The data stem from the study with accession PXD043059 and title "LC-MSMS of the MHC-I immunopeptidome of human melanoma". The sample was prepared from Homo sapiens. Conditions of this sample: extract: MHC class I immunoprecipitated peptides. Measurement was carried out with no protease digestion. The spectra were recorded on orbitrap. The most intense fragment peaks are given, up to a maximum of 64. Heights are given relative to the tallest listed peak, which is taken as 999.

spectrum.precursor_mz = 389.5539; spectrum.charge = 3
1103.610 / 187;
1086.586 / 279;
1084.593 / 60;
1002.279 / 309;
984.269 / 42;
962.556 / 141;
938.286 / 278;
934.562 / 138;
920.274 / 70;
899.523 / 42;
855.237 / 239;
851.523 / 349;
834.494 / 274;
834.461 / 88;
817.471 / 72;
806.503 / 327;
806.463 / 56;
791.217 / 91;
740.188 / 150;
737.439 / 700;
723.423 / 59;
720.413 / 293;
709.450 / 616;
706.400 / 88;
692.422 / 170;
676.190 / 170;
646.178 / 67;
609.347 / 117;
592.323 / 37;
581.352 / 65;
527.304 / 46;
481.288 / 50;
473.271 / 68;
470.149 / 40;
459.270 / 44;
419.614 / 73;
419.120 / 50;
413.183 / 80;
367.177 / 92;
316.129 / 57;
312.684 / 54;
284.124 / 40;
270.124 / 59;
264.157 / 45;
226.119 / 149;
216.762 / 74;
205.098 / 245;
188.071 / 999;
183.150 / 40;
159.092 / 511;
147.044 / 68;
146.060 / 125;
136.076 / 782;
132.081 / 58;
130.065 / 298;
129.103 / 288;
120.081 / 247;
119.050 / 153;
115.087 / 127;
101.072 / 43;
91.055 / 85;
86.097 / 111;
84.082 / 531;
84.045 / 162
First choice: KQNRPIPQW, probability 0.99
Modified residues: none
Theoretical neutral mass: 1165.6356 Da
Order taken from the database: K1-R4
Fragment ions: {"b6+": 737.439, "a6+": 709.450, "imm. K-NH3": 84.082, "imm. W": 159.092, "a7+": 806.503, "b6-NH3+": 720.413, "b7+": 834.494, "b2-H2O++": 120.081, "y1+": 205.098, "imm. Q-NH3": 84.045, "b8+": 962.556, "a8+": 934.562, "imm. L/I": 86.097, "y3-NH3+": 413.183, "b7-NH3+": 817.471, "b8-NH3++": 473.271, "y2-NH3+": 316.129, "b5++": 312.684, "internal-NRPI": 481.288, "b4+": 527.304, "b4++": 264.157, "imm. Q": 101.072}